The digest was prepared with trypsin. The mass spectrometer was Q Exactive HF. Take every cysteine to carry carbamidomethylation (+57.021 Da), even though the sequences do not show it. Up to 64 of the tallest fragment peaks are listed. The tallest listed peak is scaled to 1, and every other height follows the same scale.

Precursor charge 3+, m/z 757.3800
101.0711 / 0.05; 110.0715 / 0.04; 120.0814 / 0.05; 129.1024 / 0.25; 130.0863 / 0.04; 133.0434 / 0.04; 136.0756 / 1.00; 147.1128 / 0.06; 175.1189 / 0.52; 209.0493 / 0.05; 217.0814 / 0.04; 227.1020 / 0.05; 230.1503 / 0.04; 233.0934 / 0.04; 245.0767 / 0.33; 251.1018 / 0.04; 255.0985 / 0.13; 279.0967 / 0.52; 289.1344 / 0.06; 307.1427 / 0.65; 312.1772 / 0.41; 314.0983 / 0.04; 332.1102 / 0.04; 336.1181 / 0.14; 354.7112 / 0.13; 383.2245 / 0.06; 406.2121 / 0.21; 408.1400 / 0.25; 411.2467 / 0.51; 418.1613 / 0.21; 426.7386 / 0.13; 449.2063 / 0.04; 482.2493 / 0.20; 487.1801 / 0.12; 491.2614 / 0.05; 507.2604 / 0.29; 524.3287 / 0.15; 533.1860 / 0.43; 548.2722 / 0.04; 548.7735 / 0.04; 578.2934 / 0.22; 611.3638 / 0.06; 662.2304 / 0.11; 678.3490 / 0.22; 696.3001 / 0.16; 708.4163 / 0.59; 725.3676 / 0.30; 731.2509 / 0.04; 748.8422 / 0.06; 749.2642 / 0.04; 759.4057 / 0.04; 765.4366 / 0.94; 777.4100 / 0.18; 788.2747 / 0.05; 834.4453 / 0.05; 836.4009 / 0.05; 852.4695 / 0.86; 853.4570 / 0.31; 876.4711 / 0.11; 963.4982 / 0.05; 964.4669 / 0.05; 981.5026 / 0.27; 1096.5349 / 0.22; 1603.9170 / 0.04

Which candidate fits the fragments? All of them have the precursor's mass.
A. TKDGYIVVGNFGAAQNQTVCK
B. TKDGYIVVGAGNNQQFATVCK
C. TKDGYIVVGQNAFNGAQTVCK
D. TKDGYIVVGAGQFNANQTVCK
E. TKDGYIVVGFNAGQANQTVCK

B = TKDGYIVVGAGNNQQFATVCK.

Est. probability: 0.99
Peaks accounted for:
136.0756 → Imm-Y
307.1427 → y2
725.3676 → y6
507.2604 → y4
129.1024 → y1-H2O
678.3490 → b6
578.2934 → y5
406.2121 → y3
777.4100 → b7
336.1181 → int. DGY
876.4711 → b8
147.1128 → y1
289.1344 → y2-H2O
964.4669 → y8-NH3
101.0711 → Imm-Q
836.4009 → y7-NH3
963.4982 → y18 2+
120.0814 → Imm-F
449.2063 → int. DGYI
230.1503 → b2
759.4057 → b7-H2O
548.7735 → y9 2+ M+1
130.0863 → y1-NH3
133.0434 → Imm-C(cam)
548.2722 → y9 2+